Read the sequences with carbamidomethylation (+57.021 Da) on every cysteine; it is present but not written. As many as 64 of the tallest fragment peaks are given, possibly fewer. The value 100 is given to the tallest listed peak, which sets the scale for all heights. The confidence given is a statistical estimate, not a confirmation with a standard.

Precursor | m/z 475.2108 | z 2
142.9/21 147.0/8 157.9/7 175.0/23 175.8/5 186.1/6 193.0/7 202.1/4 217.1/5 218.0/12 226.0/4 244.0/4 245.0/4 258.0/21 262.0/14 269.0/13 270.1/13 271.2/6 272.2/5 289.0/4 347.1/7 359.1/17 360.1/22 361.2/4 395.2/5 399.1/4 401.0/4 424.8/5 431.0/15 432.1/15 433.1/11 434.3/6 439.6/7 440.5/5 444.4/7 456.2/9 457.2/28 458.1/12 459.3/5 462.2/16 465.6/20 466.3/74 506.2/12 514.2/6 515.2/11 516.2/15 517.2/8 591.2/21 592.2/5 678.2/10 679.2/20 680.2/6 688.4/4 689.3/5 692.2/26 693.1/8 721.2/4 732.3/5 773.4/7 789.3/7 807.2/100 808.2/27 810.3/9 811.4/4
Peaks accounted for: 147.0 [y1], 218.0 [y2], 347.1 [y3], 462.2 [y4], 591.2 [y5], 692.2 [y6], 807.2 [y7], 439.6 [y8^2], 142.9 [b2], 258.0 [b3], 359.1 [b4], 732.3 [b7], 789.3 [y7-H2O], 466.3 [precursor-H2O^2], 592.2 [y5 iso1], 693.1 [y6 iso1], 808.2 [y7 iso1]
Proposed peptides:
- AADTEDEAK | 99%
Formula: C37H60N10O19; Mass error: +3.6 ppm; Explained intensity: 48%; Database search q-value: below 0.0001; Measured neutral mass: 948.407 Da; Residues the ladder does not order: none

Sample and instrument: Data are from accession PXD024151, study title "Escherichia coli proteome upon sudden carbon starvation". Species sampled: Escherichia coli. Cells lysed in urea/SDS with bead beating, reduced, alkylated, S-trap trypsin digestion, C18 desalting; nano reversed-phase C18 LC, 150 min gradient, LTQ Orbitrap Elite data-dependent top-20 CID. Recorded for this sample: material: cells. Peptides were generated by digestion with trypsin. Peptides were fragmented with CID and the spectra were recorded on LTQ Orbitrap Elite. Fragment masses are of low resolution, good to about 0.5 m/z.